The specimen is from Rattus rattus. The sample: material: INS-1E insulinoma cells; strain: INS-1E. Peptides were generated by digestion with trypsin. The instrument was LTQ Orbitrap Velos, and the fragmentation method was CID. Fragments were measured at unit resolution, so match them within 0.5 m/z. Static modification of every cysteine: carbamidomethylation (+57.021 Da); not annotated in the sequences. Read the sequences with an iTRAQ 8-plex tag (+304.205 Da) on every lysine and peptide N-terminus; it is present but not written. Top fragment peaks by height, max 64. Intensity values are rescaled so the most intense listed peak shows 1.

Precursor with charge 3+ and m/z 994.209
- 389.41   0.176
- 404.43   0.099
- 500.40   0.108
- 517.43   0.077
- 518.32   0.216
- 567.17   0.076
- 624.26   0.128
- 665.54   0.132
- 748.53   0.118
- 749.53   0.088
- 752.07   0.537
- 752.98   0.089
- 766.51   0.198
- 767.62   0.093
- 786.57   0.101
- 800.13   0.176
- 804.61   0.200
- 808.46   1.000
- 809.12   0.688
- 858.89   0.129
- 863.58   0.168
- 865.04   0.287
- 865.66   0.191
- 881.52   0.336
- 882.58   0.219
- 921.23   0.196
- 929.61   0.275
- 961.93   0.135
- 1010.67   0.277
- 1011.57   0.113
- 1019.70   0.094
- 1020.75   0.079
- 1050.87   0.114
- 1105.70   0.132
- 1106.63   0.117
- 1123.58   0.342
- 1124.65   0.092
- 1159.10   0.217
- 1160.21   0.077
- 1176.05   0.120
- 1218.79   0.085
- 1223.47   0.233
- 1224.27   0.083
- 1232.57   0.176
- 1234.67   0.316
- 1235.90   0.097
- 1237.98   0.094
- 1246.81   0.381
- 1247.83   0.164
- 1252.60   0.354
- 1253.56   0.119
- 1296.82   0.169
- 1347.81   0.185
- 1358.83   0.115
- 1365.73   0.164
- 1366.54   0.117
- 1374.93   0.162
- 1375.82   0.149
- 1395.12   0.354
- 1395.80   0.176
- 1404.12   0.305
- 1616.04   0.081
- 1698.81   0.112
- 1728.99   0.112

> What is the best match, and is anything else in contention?
VISTVTNNIQQIIEIEDTFETLR (confidence 0.99)

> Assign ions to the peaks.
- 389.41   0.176 y3
- 404.43   0.099 b1
- 500.40   0.108 y4-H2O
- 517.43   0.077 b2
- 518.32   0.216 y4
- 567.17   0.076 ?
- 624.26   0.128 ?
- 665.54   0.132 y5
- 748.53   0.118 y6-H2O
- 749.53   0.088 ?
- 752.07   0.537 b11^2+
- 752.98   0.089 ?
- 766.51   0.198 y6
- 767.62   0.093 y6 isotope
- 786.57   0.101 b5-H2O
- 800.13   0.176 ?
- 804.61   0.200 b5
- 808.46   1.000 b12^2+
- 809.12   0.688 ?
- 858.89   0.129 ?
- 863.58   0.168 y7-H2O
- 865.04   0.287 b13^2+
- 865.66   0.191 ?
- 881.52   0.336 y7
- 882.58   0.219 y7 isotope
- 921.23   0.196 ?
- 929.61   0.275 b14^2+
- 961.93   0.135 ?
- 1010.67   0.277 y8
- 1011.57   0.113 y8 isotope
- 1019.70   0.094 b7
- 1020.75   0.079 ?
- 1050.87   0.114 b16^2+
- 1105.70   0.132 a8 or y9-H2O
- 1106.63   0.117 ?
- 1123.58   0.342 y9
- 1124.65   0.092 y9 isotope
- 1159.10   0.217 ?
- 1160.21   0.077 ?
- 1176.05   0.120 ?
- 1218.79   0.085 a9
- 1223.47   0.233 ?
- 1224.27   0.083 ?
- 1232.57   0.176 b19^2+ or y21^2+
- 1234.67   0.316 y10-H2O
- 1235.90   0.097 ?
- 1237.98   0.094 ?
- 1246.81   0.381 b9
- 1247.83   0.164 b9 isotope
- 1252.60   0.354 y10
- 1253.56   0.119 y10 isotope
- 1296.82   0.169 b20^2+
- 1347.81   0.185 ?
- 1358.83   0.115 ?
- 1365.73   0.164 y11
- 1366.54   0.117 y11 isotope
- 1374.93   0.162 b10
- 1375.82   0.149 b10 isotope
- 1395.12   0.354 b22-H2O^2+
- 1395.80   0.176 ?
- 1404.12   0.305 b22^2+
- 1616.04   0.081 b12
- 1698.81   0.112 ?
- 1728.99   0.112 b13

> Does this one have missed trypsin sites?
There are none.

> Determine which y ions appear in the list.
y3, y4, y5, y6, y7, y8, y9, y10 and y11.